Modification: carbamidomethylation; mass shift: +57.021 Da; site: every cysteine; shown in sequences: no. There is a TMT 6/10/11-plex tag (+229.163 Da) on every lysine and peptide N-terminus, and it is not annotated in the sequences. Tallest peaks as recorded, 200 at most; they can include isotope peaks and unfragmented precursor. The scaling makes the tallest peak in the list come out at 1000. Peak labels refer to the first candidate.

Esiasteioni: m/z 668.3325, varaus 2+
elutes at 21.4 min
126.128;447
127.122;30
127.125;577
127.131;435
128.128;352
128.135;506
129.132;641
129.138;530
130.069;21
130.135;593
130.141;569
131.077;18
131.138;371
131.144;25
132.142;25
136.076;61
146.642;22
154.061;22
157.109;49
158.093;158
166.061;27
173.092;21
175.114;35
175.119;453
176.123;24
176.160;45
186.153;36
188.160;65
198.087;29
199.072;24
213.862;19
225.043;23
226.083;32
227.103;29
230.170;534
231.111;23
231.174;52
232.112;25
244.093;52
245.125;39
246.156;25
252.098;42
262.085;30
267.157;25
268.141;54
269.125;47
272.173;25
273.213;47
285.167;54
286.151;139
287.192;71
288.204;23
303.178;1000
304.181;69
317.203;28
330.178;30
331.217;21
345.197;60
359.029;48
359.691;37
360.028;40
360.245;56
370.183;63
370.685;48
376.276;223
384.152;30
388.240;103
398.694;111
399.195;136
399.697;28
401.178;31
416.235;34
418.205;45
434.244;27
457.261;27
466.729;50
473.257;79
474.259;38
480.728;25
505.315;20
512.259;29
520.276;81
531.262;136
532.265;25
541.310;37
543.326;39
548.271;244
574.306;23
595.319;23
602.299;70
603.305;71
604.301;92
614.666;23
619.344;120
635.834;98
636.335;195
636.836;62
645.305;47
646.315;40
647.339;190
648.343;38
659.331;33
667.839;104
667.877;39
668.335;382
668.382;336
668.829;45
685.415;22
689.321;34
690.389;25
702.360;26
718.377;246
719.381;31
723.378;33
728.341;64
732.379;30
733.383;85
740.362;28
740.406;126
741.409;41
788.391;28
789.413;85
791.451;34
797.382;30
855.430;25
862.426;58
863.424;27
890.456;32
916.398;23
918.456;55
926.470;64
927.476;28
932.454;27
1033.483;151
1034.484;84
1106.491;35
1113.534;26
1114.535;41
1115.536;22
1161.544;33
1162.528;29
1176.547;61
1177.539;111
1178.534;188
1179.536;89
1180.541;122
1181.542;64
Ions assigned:
y2: 303.178
reporter ion: 129.132
reporter ion: 130.135
reporter ion: 127.125
reporter ion: 130.141
intact tag: 230.170
reporter ion: 129.138
reporter ion: 128.135
y1: 175.119
reporter ion: 126.128
reporter ion: 127.131
precursor^2+: 668.335
reporter ion: 131.138
reporter ion: 128.128
b5: 718.377
b3: 548.271
b4: 647.339
y1-NH3: 158.093
b8: 1033.483
y2-NH3: 286.151
a4: 619.344
b2: 388.240
b6: 789.413
b8 isotope: 1034.484
a3: 520.276
b1: 287.192
y2 isotope: 304.181
a2: 360.245
b7: 918.456
y2-H2O: 285.167
intact tag isotope: 231.174
DQ internal: 244.093
y1-H2O: 157.109
y3: 418.205
b4 isotope: 648.343
y6: 689.321
precursor-H2O^2+: 659.331
b9: 1161.544
a7: 890.456
b5 isotope: 719.381
y3-NH3: 401.178
TC internal: 262.085
reporter ion: 127.122
y7: 788.391
reporter ion isotope: 132.142
reporter ion: 131.144
y1 isotope: 176.123
Peptide matches: {"GTCVAAEDQR": "99%"}
Calculated mass: 1334.6452 Da
Matched intensity: 65%
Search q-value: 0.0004
Protein: Nidogen-1 (Nid1, P10493)
Residues: 746-755
Order not shown by the fragments: none

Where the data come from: The sample was prepared from Mus musculus. Mouse model of Parkinson disease expressing A53T alpha-synuclein was compared with the same model carrying a mild mitochondrial protein import clogger (Ant1 mutant). Detergent-insoluble fractions of spinal cord were analysed by TMT proteomics to find co-aggregating mitochondrial proteins. The sample: material: spinal cord, Triton X-100 insoluble fraction; extract: 0.5% Triton X-100 insoluble fraction. The digestion used trypsin. The spectra were recorded on Orbitrap Fusion Lumos.